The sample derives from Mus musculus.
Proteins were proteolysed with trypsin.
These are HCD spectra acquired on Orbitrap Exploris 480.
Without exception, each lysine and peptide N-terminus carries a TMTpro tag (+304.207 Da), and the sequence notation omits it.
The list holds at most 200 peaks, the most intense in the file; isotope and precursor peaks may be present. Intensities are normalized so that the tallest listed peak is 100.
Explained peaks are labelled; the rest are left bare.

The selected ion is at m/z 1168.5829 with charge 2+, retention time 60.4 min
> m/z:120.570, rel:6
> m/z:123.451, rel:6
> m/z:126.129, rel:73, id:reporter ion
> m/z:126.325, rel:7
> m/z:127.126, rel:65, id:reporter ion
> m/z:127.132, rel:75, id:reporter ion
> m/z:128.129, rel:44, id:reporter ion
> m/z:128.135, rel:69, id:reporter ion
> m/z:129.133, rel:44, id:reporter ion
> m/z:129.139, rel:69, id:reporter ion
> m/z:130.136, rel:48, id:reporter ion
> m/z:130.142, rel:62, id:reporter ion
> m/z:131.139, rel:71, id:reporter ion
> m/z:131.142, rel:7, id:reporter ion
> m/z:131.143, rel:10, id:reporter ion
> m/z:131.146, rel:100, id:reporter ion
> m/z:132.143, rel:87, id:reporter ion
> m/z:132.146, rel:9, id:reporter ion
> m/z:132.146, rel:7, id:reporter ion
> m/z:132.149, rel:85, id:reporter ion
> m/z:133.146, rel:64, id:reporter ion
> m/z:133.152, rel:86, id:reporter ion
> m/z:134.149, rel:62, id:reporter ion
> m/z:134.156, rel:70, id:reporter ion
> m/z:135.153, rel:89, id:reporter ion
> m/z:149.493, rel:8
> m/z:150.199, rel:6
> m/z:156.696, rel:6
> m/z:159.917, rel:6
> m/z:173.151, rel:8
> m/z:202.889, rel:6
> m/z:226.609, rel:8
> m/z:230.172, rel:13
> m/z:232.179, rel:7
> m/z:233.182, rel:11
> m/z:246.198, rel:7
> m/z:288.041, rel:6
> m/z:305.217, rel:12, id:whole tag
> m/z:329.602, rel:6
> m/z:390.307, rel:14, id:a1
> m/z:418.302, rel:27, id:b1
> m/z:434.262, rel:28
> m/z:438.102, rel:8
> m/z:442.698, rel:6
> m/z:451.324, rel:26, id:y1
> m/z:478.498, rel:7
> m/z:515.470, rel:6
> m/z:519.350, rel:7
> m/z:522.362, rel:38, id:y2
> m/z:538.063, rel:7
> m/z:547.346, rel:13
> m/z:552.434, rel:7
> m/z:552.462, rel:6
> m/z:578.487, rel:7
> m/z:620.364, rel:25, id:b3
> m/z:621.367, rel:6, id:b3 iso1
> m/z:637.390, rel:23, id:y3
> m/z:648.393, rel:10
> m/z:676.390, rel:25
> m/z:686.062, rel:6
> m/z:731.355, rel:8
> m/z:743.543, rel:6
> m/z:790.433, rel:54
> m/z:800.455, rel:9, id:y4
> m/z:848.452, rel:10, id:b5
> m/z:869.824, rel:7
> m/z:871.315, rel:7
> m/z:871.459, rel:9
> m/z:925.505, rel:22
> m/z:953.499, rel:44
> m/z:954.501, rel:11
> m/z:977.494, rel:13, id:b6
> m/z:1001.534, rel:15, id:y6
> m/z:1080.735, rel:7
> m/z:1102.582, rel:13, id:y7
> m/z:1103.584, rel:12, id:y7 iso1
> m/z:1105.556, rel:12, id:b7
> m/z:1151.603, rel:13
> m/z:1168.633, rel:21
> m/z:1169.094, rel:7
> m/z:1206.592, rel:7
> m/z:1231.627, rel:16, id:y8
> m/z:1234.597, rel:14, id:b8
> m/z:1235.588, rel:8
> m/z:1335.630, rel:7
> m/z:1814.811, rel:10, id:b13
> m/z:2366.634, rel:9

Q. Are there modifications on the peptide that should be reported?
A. No, there is none to report.

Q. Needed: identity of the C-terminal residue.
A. Lysine (K).

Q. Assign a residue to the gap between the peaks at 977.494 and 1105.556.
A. Observed difference: 128.062. Matching residue: glutamine (Q). Residue mass: 128.059.

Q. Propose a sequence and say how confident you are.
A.
1. ISDNNEQETSNYDAK | probable, 90%